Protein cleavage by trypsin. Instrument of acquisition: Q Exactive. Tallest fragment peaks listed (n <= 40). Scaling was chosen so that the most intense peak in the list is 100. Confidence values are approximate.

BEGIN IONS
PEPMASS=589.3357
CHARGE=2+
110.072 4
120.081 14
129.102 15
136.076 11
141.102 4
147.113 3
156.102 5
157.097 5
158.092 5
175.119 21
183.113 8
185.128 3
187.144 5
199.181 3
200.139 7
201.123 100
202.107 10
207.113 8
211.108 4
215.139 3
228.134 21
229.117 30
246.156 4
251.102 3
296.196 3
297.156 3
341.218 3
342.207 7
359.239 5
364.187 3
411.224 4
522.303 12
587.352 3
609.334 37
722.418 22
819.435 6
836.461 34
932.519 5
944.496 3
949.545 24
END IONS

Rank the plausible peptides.
DILNLSYLAR
Match confidence: 0.99
Not ruled out: none

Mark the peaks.
175.119: y(1) +R; 246.156: y(2) +A; 359.239: y(3) +L; 522.303: y(4) +Y; 609.334: y(5) +S; 722.418: y(6) +L; 836.461: y(7) +N; 949.545: y(8) +L; 229.117: b(2) +DI; 158.092: y(1)-NH3; 211.108: b(2)-H2O; 201.123: a(2); 185.128: int LA; 200.139: int LN-CO; 228.134: int LN; 251.102: int SY; 341.218: int ILN; 364.187: int LSY; 136.076: imm Y

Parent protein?
UDP-glucose 6-dehydrogenase (NCU08228, Q7S3L5), residues 404 to 413.

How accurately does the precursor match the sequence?
Calculated m/z: 589.3324; error: +5.6 ppm.

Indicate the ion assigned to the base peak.
The peak at m/z 201.123 is the ion a(2), which here means the first 2 residues (DI), charge 1+, minus CO.

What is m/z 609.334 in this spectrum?
What appears at m/z 609.334 is y(5), namely the last 5 residues (SYLAR), charge 1+.